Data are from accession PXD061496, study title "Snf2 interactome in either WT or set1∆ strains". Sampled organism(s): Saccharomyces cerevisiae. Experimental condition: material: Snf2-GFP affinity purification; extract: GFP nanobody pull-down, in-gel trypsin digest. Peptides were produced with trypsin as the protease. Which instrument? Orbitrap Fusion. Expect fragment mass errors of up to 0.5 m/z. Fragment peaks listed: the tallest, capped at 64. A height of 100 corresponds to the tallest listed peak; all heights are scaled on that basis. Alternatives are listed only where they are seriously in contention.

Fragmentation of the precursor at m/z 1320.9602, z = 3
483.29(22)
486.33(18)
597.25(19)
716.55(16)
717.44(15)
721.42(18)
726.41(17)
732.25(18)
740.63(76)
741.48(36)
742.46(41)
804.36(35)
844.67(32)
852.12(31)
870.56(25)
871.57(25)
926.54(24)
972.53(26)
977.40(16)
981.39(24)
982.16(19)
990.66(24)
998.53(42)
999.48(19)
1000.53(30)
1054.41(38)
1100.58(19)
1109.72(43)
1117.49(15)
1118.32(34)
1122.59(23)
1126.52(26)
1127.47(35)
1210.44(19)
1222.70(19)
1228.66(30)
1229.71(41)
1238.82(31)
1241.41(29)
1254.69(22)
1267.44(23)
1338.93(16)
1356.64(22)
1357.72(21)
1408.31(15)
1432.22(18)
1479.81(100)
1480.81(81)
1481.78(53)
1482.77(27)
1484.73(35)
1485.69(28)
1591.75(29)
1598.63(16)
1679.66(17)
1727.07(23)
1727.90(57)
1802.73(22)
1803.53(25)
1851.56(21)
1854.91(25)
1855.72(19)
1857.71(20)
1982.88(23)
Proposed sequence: FQALQQQQQQQQNQQQQN[+0.9840]QQPQQQQQQQQNPK [30%]; else FQALQQQQQQQQNQQQQNQ[+0.9840]QPQQQQQQQQNPK [15%]; else FQALQQQQQQQQNQQQQNQQ[+0.9840]PQQQQQQQQNPK [10%]; else FQALQQQQQQQQNQQQQ[+0.9840]NQQPQQQQQQQQNPK [10%]
Localization is not certain.
Observed mass: 3959.859 Da
Peaks accounted for, taking the likeliest candidate:
483.29(22) (?)
486.33(18) (y4)
597.25(19) (y5-NH3)
716.55(16) (b6)
717.44(15) (?)
721.42(18) (?)
726.41(17) (?)
732.25(18) (?)
740.63(76) (y12++)
741.48(36) (?)
742.46(41) (y6)
804.36(35) (y13++)
844.67(32) (?)
852.12(31) (?)
870.56(25) (y7)
871.57(25) (?)
926.54(24) (?)
972.53(26) (b8)
977.40(16) (?)
981.39(24) (?)
982.16(19) (?)
990.66(24) (?)
998.53(42) (y8)
999.48(19) (y8 isotope)
1000.53(30) (?)
1054.41(38) (y17++)
1100.58(19) (b9)
1109.72(43) (?)
1117.49(15) (?)
1118.32(34) (y18++)
1122.59(23) (?)
1126.52(26) (y9)
1127.47(35) (?)
1210.44(19) (?)
1222.70(19) (?)
1228.66(30) (b10)
1229.71(41) (?)
1238.82(31) (?)
1241.41(29) (?)
1254.69(22) (y10)
1267.44(23) (?)
1338.93(16) (?)
1356.64(22) (b11)
1357.72(21) (b11 isotope)
1408.31(15) (?)
1432.22(18) (?)
1479.81(100) (y12)
1480.81(81) (y12 isotope)
1481.78(53) (?)
1482.77(27) (?)
1484.73(35) (b12)
1485.69(28) (b12 isotope)
1591.75(29) (?)
1598.63(16) (?)
1679.66(17) (?)
1727.07(23) (?)
1727.90(57) (?)
1802.73(22) (b29++)
1803.53(25) (?)
1851.56(21) (?)
1854.91(25) (b15)
1855.72(19) (b15 isotope)
1857.71(20) (?)
1982.88(23) (b16)